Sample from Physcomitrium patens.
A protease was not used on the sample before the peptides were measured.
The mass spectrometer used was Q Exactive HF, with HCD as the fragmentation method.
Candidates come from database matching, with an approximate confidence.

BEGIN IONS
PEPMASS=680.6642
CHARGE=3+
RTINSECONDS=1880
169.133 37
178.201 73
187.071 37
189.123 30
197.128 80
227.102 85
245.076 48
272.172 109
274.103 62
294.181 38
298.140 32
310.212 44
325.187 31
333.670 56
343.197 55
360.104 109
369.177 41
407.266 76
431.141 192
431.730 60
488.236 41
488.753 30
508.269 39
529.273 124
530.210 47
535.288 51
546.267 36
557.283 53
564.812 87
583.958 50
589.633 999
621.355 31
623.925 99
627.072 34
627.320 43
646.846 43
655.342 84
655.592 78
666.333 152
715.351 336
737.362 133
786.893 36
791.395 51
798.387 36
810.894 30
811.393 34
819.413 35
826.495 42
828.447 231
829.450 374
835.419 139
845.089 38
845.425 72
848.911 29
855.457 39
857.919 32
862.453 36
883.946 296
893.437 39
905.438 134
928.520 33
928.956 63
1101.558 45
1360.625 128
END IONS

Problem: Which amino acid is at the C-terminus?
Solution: K, that is, lysine.

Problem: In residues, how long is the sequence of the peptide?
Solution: It has 21 residues.

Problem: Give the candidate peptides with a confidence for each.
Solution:
1. SGEPPVLPGDDNPVHGPGGNK, probability 0.99

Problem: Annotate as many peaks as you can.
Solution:
  274.103 b3+
  294.181 internal PPV
  310.212 internal PVL
  333.670 y7++
  407.266 internal PPVL
  431.730 y9++
  488.753 y10++
  529.273 y6+
  546.267 y11++
  589.633 y18+++
  666.333 y7+
  737.362 y15++
  786.893 y16++
  835.419 y17++
  845.425 y9-NH3+
  862.453 y9+
  883.946 y18++
  1360.625 y14+
Likely co-fragmented peptide: DEDAVPAGVKVEE (2+), giving b2+ 245.076, b3+ 360.104, b4+ 431.141, b5+ 530.210, y8+ 828.447